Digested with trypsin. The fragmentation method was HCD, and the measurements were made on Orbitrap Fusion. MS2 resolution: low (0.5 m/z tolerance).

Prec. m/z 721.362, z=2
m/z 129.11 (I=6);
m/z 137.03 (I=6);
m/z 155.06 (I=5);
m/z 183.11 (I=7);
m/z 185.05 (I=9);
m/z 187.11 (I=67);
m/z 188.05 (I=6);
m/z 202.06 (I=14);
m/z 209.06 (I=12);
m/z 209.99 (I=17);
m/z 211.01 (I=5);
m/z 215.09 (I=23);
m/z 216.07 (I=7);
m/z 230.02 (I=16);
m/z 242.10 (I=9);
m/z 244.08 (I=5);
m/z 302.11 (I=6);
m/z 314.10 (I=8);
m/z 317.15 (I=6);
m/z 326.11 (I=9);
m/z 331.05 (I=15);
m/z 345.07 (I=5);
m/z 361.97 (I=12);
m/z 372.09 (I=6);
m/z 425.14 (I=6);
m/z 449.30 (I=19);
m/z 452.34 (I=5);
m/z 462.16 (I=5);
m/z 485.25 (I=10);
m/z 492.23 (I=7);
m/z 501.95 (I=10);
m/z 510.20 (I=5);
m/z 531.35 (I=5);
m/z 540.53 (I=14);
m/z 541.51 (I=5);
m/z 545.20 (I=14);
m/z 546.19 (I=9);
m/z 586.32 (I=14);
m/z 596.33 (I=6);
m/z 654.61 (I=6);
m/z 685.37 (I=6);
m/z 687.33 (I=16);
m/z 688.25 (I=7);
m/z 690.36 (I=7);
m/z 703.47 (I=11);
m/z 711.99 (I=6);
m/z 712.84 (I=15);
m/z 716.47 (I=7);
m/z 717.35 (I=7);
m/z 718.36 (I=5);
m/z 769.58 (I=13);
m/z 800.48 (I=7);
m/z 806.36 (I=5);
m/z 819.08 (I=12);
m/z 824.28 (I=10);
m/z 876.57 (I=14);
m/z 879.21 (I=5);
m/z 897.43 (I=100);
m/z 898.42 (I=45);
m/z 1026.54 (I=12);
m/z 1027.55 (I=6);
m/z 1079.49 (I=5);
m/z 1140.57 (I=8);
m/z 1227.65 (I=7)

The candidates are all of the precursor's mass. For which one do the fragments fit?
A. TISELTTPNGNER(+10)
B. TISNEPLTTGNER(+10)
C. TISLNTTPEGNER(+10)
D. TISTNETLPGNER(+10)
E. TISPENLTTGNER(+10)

Selected: B, TISNEPLTTGNER(+10). How many b and y ions match? 9 for A, 14 for B, 8 for C, 7 for D and 10 for E.

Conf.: 99%
Interpreted peaks: y1 185.05 | y2 314.10 | y4 485.25 | y5 586.32 | y6 687.33 | y7 800.48 | y8 897.43 | y8^2 449.30 | y9 1026.54 | y10 1140.57 | y11 1227.65 | b2 215.09 | b3 302.11 | b5 545.20 | a2 187.11 | y6 iso1 688.25 | y8 iso1 898.42 | y9 iso1 1027.55